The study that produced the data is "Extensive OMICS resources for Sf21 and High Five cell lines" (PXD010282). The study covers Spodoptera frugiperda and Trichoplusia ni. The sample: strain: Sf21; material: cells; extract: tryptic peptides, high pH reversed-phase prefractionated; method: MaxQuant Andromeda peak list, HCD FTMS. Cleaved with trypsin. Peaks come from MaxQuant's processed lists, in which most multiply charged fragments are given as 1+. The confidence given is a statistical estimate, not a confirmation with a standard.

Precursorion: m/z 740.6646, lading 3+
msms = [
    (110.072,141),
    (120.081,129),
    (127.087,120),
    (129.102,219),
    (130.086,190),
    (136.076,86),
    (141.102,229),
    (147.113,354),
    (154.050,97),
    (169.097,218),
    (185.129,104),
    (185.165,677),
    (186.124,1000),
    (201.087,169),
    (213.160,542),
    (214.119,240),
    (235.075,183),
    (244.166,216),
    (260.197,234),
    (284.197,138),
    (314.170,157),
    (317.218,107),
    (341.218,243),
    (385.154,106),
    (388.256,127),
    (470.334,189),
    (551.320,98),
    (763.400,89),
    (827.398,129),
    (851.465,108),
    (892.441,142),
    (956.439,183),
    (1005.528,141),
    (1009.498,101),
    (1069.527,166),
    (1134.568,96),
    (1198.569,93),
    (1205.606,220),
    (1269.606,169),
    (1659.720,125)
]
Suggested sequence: NVSM(+15.99)LC(+57.02)EMMQEHDEPILK (0.65); else NVSMLC(+57.02)EMM(+15.99)QEHDEPILK (0.10); else NVSMLC(+57.02)EM(+15.99)MQEHDEPILK (0.10)
Observed mass: 2218.972 Da
Matched peaks, taking the likeliest candidate:
* 147.113 = y1
* 260.197 = y2
* 470.334 = y4
* 851.465 = y7
* 1659.720 = y13
* 214.119 = b2
* 129.102 = y1-H2O
* 130.086 = y1-NH3
* 186.124 = a2
* 110.072 = Imm-H